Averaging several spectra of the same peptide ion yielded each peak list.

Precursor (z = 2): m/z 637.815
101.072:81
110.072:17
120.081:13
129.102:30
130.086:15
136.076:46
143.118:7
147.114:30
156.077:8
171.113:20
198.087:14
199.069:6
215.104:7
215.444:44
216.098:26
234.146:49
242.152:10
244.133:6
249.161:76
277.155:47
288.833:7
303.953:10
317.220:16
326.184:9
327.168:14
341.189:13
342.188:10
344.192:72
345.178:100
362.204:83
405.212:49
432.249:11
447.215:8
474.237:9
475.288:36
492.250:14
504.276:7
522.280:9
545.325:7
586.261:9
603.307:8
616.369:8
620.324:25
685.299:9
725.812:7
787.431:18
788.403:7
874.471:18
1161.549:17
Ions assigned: 129.102: y(1)-18, 130.086: y(1)-17, 143.118: a(2), 147.114: y(1), 171.113: b(2), 317.220: y(3), 432.249: y(4), 545.325: y(5), 616.369: y(6), 787.431: y(8), 874.471: y(9), 1161.549: y(12)
First choice: LGDDSGNAIN[+0.9840]GIK
Chance of being right: 90%
Modified residues: deamidation on N10; Elemental formula: C52H87N15O22; Intensity explained: 17%

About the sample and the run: The analysed material came from Escherichia coli. Ions fragmented via HCD.